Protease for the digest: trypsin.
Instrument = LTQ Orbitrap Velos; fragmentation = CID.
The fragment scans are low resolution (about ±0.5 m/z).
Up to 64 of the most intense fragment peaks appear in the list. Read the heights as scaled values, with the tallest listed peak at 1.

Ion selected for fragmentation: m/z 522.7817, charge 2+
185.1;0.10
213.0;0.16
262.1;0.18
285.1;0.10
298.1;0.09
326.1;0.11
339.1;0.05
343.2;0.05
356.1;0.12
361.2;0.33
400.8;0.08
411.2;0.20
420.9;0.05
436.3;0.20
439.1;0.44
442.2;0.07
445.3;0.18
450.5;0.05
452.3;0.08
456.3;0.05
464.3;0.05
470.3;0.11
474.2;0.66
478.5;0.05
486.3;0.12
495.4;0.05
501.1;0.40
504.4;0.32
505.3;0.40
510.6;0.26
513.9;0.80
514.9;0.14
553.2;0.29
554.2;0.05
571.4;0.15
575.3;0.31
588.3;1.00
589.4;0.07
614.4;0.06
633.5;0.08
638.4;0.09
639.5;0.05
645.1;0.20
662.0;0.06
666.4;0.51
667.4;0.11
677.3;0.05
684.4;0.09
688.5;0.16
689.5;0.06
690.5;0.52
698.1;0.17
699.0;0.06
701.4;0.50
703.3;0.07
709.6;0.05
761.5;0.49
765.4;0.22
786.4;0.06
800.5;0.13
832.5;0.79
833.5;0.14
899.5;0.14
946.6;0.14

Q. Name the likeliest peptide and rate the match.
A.
#1 EDVLNIVDK, probability 0.99

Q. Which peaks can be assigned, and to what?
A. y5 588.3 | p-H2O++ 513.9 | y4 474.2 | b6-H2O 666.4 | y6 701.4 | b4-H2O 439.1 | y3 361.2 | b5-H2O 553.2 | b7-H2O 765.4 | y2 262.1 | y7 800.5 | b3-H2O 326.1 | b6-H2O isotope 667.4 | b6 or y6-NH3 684.4 | y7++ 400.8 | y5 isotope 589.4 | y3-H2O 343.2 | y4-H2O 456.3

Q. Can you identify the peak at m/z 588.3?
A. The peak at m/z 588.3 is y5: the last 5 residues (NIVDK), charge 1+.

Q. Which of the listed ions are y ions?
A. y2, y3, y4, y5, y6 and y7.

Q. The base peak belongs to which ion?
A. m/z 588.3 is due to y5, that is, the last 5 residues (NIVDK), charge 1+.